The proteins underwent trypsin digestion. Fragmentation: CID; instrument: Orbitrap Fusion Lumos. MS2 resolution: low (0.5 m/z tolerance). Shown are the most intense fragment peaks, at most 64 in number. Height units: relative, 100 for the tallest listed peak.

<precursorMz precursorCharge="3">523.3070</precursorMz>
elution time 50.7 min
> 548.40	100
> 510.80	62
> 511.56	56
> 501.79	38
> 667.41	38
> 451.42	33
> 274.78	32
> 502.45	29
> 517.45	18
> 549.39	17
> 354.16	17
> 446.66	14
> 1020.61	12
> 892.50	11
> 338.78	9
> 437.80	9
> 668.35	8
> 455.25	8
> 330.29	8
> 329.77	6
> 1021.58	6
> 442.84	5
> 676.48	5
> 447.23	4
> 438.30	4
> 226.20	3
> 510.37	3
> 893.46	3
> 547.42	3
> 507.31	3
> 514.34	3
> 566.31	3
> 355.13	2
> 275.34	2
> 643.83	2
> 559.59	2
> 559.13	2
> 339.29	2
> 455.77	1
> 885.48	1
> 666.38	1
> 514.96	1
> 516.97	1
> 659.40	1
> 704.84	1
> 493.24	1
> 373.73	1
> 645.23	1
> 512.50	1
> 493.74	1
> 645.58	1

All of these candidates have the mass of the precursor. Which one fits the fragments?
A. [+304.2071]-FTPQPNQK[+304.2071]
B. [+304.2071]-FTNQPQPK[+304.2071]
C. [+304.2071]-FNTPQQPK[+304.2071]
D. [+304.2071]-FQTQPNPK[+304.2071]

Answer: C

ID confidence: 99%
Fragment ions:
| m/z | ion |
|---|---|
| 226.20 | y1++ |
| 274.78 | y2++ |
| 338.78 | y3++ |
| 437.80 | b5-H2O++ |
| 446.66 | b5++ |
| 451.42 | y1 or y5++ |
| 501.79 | y6++ |
| 510.80 | b6++ |
| 517.45 | precursor-H2O+++ |
| 548.40 | y2 |
| 549.39 | y2 iso1 |
| 566.31 | b2 |
| 667.41 | b3 |
| 668.35 | b3 iso1 |
| 676.48 | y3 |
| 892.50 | b5 |
| 893.46 | b5 iso1 |
| 1020.61 | b6 |
| 1021.58 | b6 iso1 |